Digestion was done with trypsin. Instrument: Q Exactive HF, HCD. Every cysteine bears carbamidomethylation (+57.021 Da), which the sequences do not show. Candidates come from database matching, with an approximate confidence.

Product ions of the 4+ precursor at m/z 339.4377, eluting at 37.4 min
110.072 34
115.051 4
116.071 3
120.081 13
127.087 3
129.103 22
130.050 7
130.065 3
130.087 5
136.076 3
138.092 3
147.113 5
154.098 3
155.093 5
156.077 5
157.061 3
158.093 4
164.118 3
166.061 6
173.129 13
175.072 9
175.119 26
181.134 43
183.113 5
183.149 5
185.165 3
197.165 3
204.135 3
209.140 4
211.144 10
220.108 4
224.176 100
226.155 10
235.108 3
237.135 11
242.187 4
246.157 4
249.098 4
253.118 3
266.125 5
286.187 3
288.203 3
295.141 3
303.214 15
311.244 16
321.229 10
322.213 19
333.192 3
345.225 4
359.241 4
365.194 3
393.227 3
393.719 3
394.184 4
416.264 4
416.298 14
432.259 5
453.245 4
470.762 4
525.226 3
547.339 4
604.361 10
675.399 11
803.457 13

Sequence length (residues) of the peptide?
It has 12 residues.

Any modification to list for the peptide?
None to report.

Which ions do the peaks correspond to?
175.119 = y1 | 303.214 = y2 | 416.298 = y3 | 547.339 = y4 | 604.361 = y5 | 675.399 = y6 | 803.457 = y7 | 470.762 = y8++ | 158.093 = y1-NH3 | 286.187 = y2-NH3 | 393.719 = y7-NH3++ | 175.072 = a2 | 365.194 = int VHQ | 394.184 = int HQAG | 110.072 = imm H

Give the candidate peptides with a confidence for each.
DSIVHQAGMLKR (prob. 99%)

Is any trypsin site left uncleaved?
It contains 1, located after K11.

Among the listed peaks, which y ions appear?
y1, y2, y3, y4, y5, y6, y7 and y8.

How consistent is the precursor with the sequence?
Error +2.2 ppm vs. calculated m/z 339.4370.